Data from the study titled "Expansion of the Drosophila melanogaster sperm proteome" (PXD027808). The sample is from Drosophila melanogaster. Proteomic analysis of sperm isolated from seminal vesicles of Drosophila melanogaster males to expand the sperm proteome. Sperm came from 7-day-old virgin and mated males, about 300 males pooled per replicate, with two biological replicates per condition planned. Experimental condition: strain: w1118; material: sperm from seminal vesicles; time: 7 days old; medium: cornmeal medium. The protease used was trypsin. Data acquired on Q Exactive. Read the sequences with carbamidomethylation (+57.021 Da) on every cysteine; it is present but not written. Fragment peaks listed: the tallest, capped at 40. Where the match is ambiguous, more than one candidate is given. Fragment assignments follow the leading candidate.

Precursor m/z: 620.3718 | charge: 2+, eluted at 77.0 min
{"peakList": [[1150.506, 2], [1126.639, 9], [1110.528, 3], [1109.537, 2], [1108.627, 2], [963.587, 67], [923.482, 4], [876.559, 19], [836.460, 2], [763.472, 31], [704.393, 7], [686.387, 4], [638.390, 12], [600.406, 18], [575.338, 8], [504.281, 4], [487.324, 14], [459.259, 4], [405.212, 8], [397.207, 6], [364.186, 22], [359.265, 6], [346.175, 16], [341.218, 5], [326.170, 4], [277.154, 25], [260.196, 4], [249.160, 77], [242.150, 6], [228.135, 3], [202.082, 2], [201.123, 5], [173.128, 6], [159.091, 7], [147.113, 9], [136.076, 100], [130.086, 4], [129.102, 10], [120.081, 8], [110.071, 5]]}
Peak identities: y_1-H2O at 129.102; y_1-NH3 at 130.086; Y immonium at 136.076; y_1 at 147.113; int. SL-CO at 173.128; int. SL at 201.123; int. QV at 228.135; int. IQ at 242.150; a_2 at 249.160; y_2 at 260.196; b_2 at 277.154; int. IQV at 341.218; b_3-H2O at 346.175; y_3 at 359.265; b_3 at 364.186; int. YIQ at 405.212; b_4-H2O at 459.259; y_4 at 487.324; int. YIQV at 504.281; y_5 at 600.406; y_6 at 763.472; y_7 at 876.559; y_8 at 963.587
Best candidate: LYSLYIQVLK
Probability: 99%
Competing matches: -
PTMs: none | Elemental formula: C61H98N12O15 | Precursor mass error: +1.3 ppm | Explained intensity: 84% | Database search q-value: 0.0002 | Neutral mass: 1238.729 Da